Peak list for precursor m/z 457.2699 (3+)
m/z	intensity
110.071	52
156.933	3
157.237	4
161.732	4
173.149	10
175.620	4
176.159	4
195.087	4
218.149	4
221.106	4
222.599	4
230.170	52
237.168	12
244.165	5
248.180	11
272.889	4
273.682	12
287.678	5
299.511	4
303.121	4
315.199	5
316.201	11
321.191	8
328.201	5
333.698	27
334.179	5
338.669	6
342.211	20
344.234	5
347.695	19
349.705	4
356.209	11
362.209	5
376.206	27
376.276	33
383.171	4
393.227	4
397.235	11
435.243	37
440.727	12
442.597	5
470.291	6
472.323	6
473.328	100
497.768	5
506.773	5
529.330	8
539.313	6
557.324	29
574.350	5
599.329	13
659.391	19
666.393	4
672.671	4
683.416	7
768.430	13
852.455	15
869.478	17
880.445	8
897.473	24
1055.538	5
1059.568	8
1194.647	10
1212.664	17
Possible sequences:
  [TMT6plex]-RTSHGEPK[TMT6plex] (confidence 0.99)
Mods: a TMT 6/10/11-plex tag on the N-terminus and a TMT 6/10/11-plex tag on K8
Chemical formula: C53[13C]8H102N16[15N]2O17
Monoisotopic mass: 1368.7879 Da
Mass error: -0.1 ppm
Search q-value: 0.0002
Measured neutral mass: 1368.788 Da
Peak identities: 110.071 is immonium H | 195.087 is internal-HG | 230.170 is intact tag | 237.168 is y2++ | 244.165 is b2++ | 287.678 is b3++ | 321.191 is y4-H2O++ | 347.695 is b4-NH3++ | 356.209 is b4++ | 376.206 is b5-NH3++ | 376.276 is y1 | 440.727 is b6-NH3++ | 470.291 is b2-NH3 | 473.328 is y2 | 497.768 is b7++ | 557.324 is b3-NH3 | 574.350 is b3 | 659.391 is y4 | 768.430 is b5 | 869.478 is a6 | 880.445 is b6-NH3 | 897.473 is b6

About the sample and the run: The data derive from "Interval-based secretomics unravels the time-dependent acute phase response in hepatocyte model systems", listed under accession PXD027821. The sample under study is from Homo sapiens. The study measures time-resolved protein secretion of the hepatocyte cell lines HepG2 and HepaRG after acute-phase stimulation with IL1b or IL6, using short serum-free collection windows over several days. It also tests ADAM and matrix metalloprotease inhibitors, such as TAPI-0, for their effect on cell surface shedding. Samples were multiplexed with TMT labels. Cleaved with trypsin. The peptides were measured on Q Exactive.